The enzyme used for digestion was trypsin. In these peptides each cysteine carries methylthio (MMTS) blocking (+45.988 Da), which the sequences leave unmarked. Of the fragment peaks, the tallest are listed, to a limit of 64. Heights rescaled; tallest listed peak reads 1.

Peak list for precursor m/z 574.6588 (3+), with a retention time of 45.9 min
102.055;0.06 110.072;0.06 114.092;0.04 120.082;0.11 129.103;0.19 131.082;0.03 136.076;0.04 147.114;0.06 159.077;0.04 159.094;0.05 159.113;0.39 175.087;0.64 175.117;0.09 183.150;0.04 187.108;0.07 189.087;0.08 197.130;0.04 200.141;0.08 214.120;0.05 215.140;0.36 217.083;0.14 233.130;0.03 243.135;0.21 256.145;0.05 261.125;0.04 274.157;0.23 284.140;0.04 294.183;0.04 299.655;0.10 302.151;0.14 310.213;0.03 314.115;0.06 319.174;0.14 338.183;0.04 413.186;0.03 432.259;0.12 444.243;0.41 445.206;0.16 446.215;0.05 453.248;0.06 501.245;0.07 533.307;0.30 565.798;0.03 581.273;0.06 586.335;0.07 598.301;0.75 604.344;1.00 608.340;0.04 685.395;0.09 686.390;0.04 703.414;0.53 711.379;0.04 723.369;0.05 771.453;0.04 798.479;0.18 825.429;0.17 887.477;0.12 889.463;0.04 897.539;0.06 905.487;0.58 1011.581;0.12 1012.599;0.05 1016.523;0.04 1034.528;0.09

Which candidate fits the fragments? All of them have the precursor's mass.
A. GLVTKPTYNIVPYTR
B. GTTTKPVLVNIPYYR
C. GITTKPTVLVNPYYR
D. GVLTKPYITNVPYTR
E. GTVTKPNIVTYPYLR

Answer: B (GTTTKPVLVNIPYYR).

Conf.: 99%
Fragment ions: 175.117 (y1+), 338.183 (y2+), 501.245 (y3+), 598.301 (y4+), 299.655 (y4++), 711.379 (y5+), 825.429 (y6+), 159.077 (b2+), 685.395 (b7+), 798.479 (b8+), 897.539 (b9+), 1011.581 (b10+), 581.273 (y4-NH3+), 131.082 (a2+), 310.213 (PVL internal), 136.076 (imm. Y)